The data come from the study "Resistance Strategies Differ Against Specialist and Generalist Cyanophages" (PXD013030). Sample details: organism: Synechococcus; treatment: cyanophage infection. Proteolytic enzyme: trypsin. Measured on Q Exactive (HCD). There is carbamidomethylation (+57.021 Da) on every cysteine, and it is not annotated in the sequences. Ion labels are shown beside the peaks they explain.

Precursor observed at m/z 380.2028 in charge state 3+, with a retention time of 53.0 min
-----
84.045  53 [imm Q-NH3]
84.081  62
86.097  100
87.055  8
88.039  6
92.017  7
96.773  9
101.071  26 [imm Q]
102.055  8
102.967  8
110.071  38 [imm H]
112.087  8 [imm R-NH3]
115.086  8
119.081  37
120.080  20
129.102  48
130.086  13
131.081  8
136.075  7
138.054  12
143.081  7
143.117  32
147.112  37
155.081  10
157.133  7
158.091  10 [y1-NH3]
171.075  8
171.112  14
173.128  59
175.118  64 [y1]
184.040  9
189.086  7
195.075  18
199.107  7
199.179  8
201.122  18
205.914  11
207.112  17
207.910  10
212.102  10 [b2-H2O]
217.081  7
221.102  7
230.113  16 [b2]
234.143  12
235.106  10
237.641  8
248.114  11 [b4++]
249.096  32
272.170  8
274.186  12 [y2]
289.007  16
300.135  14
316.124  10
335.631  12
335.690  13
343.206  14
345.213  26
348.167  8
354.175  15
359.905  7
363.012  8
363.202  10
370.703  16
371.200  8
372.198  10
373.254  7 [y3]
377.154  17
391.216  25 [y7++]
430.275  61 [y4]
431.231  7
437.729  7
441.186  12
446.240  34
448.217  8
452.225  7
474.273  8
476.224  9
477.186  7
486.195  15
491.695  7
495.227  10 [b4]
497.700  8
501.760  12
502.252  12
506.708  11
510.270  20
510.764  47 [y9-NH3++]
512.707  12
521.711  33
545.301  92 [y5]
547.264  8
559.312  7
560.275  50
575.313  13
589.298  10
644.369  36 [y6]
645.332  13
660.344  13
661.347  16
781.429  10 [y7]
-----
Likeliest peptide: TQQHVN[Deamidated]GVVR
Estimated confidence: 0.99
Theoretical neutral mass: 1137.5891 Da; Intensity explained: 29%; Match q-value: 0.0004; Measured neutral mass: 1137.587 Da; Order taken from the database: T1-Q2